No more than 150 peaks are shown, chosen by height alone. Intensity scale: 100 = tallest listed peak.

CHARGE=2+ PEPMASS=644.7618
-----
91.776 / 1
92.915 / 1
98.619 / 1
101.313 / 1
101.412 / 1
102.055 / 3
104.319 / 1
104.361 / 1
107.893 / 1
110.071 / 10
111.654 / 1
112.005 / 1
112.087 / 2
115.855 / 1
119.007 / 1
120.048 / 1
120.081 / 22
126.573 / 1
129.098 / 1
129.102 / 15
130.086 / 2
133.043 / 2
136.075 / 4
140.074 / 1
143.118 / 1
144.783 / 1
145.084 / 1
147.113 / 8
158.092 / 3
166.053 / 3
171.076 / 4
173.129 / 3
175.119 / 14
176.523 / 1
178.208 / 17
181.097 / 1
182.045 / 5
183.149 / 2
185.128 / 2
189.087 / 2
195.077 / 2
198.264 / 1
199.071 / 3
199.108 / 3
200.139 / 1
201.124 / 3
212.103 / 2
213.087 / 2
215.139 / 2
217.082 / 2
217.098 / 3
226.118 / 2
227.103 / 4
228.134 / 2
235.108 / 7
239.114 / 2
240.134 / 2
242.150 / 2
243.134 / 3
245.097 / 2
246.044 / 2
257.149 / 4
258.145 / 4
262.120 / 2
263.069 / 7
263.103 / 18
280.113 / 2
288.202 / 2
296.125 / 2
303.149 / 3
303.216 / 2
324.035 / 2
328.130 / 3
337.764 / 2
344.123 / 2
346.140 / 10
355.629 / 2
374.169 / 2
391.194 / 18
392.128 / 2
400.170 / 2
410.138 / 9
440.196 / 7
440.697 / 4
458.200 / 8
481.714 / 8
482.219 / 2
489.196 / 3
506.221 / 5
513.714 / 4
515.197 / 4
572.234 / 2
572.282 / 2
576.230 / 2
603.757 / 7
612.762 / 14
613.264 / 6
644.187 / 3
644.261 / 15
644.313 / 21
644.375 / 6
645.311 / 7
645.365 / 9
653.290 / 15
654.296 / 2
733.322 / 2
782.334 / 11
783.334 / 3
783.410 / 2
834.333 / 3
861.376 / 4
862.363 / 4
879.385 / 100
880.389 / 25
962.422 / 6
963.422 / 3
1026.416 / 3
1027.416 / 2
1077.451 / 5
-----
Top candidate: FDM[Oxidation]PEFDSER (0.99)
Modified residues: oxidation on M3; Calculated mass: 1287.5078 Da; Precursor error: +1.0 ppm; Intensity explained: 61%; Backbone bonds with an ion: 7 of 9; Observed mass: 1287.509 Da; Stretches of unproven order: F1-D2, S8-E9
Assignments: 102.055 E immonium, 112.087 R-NH3 immonium, 120.081 F immonium, 158.092 y(1)-NH3, 175.119 y(1), 189.087 internal SE-CO, 199.071 internal SE-H2O, 199.108 internal PE-CO, 217.082 internal SE, 217.098 internal M[Oxidation]P-CO, 227.103 internal PE, 235.108 a(2), 245.097 internal M[Oxidation]P, 263.069 internal DM[Oxidation], 263.103 b(2), 346.140 b(3)-CH4SO, 374.169 y(3)-NH3, 391.194 y(3), 392.128 b(3)-H2O, 410.138 b(3), 440.196 y(7)++, 440.697 y(7)++ isotope, 481.714 y(8)-CH4SO++, 482.219 y(8)-CH4SO++ isotope, 489.196 internal PEFD, 506.221 y(4), 513.714 y(8)++, 572.234 b(5)-CH4SO, 576.230 internal PEFDS, 612.762 precursor-CH4SO++, 613.264 precursor-CH4SO++ isotope, 653.290 y(5), 654.296 y(5) isotope, 782.334 y(6), 783.334 y(6) isotope, 834.333 b(7)-CH4SO, 861.376 y(7)-H2O, 862.363 y(7)-NH3, 879.385 y(7), 880.389 y(7) isotope, 962.422 y(8)-CH4SO, 963.422 y(8)-CH4SO isotope, 1026.416 y(8), 1027.416 y(8) isotope, 1077.451 y(9)-CH4SO

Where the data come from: This sample is of Borreliella burgdorferi origin. Conditions of this sample: run type: fraction series; strain: B31-5A4; extract: total proteome, high pH reversed-phase fractionation; fraction: fraction 8.